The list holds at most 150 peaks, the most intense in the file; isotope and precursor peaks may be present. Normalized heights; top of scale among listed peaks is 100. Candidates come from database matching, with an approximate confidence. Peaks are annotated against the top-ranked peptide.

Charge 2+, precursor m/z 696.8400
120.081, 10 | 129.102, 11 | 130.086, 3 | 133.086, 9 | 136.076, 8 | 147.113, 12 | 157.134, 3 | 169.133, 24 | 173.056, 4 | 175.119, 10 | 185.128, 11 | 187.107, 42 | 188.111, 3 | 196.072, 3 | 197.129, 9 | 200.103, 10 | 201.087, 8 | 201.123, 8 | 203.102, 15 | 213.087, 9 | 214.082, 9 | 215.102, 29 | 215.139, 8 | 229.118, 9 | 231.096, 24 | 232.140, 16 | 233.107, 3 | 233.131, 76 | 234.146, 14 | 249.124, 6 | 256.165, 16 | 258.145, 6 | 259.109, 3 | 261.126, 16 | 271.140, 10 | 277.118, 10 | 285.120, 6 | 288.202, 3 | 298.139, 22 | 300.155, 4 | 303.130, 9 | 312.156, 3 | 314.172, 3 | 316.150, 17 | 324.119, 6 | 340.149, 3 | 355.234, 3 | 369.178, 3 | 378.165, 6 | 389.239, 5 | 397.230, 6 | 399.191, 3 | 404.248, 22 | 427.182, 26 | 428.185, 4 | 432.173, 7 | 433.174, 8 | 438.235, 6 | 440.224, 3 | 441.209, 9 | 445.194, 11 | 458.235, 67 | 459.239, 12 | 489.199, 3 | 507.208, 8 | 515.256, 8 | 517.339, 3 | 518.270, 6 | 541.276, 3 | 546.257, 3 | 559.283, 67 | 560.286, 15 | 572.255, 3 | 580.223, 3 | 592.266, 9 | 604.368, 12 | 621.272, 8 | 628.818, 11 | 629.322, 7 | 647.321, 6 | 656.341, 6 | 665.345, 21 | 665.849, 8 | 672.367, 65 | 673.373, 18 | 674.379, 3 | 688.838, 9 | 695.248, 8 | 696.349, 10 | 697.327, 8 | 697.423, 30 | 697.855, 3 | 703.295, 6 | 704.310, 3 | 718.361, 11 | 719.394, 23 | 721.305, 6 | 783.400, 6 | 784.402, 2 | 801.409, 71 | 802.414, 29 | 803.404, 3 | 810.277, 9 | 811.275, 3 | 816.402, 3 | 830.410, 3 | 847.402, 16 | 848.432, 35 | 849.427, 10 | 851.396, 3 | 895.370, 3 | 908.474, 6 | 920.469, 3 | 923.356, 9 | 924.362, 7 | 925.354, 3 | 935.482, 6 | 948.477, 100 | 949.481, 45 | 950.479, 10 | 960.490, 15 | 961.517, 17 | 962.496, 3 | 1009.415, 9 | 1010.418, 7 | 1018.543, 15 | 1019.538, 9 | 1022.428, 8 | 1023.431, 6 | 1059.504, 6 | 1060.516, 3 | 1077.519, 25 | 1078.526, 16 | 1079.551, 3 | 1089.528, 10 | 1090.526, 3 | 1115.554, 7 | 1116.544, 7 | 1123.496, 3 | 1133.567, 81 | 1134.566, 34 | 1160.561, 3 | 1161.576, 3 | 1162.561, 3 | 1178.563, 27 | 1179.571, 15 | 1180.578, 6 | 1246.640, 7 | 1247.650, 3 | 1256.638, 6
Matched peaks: 948.477: y(8), 801.409: y(7), 559.283: y(5), 458.235: y(4), 672.367: y(6), 949.481: y(8) M+1, 187.107: a(2), 215.102: b(2), 802.414: y(7) M+1, 1178.563: y(10), 427.182: b(4)-H2O, 1077.519: y(9), 231.096: internal-TE, 298.139: b(3)-H2O, 673.373: y(6) M+1, 316.150: b(3), 232.140: y(2), 1078.526: y(9) M+1, 560.286: y(5) M+1, 1179.571: y(10) M+1, 203.102: internal-TE-CO, 459.239: y(4) M+1, 445.194: b(4), 950.479: y(8) M+2, 277.118: internal-EF, 175.119: y(1), 120.081: immonium F, 213.087: internal-TE-H2O, 197.129: internal-IT-H2O, 441.209: y(4)-NH3, 592.266: b(5), 215.139: internal-IT, 201.123: internal-VT, 507.208: internal-TEFE, 721.305: b(6), 783.400: y(7)-H2O, 1059.504: y(9)-H2O, 1180.578: y(10) M+2, 378.165: internal-TEF, 703.295: b(6)-H2O, 249.124: internal-EF-CO, 428.185: b(4)-H2O M+1, 1160.561: y(10)-H2O, 188.111: a(2) M+1, 674.379: y(6) M+2, 440.224: y(4)-H2O, 259.109: internal-EF-H2O, 541.276: y(5)-H2O, 784.402: y(7)-H2O M+1
Peptide candidates:
* DVTEFEITPEGR, 99%
PTMs: none
Formula: C60H93N15O23
Precursor error: +6.2 ppm
Share of listed intensity explained: 50%
Source protein: U6 snRNA-associated Sm-like protein LSm5 (LSM5, Q9Y4Y9)
Organism: Homo sapiens
Measured neutral mass: 1391.665 Da
Stretches of unproven order: D1-V2, P9-E10

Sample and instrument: Biological source: Homo sapiens. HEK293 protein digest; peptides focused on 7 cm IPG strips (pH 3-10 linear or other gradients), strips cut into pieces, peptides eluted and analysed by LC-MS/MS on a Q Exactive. Experimental condition: run type: fraction series; strain: HEK293; material: cells; fraction: 03. Fragmentation by HCD.